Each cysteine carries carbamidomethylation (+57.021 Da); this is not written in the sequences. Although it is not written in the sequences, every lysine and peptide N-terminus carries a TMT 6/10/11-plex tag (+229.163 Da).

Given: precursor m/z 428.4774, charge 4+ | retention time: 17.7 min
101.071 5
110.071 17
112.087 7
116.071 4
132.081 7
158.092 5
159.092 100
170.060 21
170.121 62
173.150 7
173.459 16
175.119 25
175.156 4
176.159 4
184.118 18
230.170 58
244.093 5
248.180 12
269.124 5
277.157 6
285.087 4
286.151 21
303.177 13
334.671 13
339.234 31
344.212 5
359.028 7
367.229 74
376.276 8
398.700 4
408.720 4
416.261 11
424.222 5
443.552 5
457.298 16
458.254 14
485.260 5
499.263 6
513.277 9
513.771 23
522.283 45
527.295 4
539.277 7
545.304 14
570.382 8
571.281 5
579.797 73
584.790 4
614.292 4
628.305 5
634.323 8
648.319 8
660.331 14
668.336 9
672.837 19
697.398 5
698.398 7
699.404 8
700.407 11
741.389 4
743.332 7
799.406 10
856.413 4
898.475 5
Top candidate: HWDQVRDEIQR (99%)
Precursor error: +0.3 ppm; Share of listed intensity explained: 71%; Backbone bonds with an ion: 10 of 10; Protein: Dynein axonemal heavy chain 2 (DNAH2, Q9P225); Protein positions: 1315-1325; Organism: Homo sapiens
Peaks accounted for: 101.071 [Q immonium], 110.071 [H immonium], 112.087 [R-NH3 immonium], 158.092 [y1-NH3], 159.092 [W immonium], 175.119 [y1], 184.118 [b1++], 230.170 [whole tag], 244.093 [internal DQ], 277.157 [b2++], 286.151 [y2-NH3], 303.177 [y2], 334.671 [b3++], 339.234 [a1], 367.229 [b1], 398.700 [b4++], 408.720 [y6++], 416.261 [y3], 424.222 [precursor-NH3++++], 458.254 [y7++], 499.263 [internal DQVR], 513.277 [y8-H2O++], 513.771 [y8-NH3++], 522.283 [y8++], 527.295 [y4-H2O], 545.304 [y4], 571.281 [y9-NH3++], 579.797 [y9++], 648.319 [b8++], 660.331 [y5], 668.336 [b3], 672.837 [y10++], 799.406 [y6-NH3], 898.475 [y7-NH3]

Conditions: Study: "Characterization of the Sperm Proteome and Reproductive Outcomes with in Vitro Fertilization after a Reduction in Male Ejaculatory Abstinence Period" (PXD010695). The biological material was derived from Homo sapiens. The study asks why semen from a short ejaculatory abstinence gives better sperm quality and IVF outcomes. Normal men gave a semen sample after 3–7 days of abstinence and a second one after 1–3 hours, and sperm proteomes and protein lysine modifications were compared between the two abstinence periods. Conditions of this sample: material: sperm from semen; clinical group: normal. The protease here was trypsin. These are HCD spectra acquired on Orbitrap Fusion.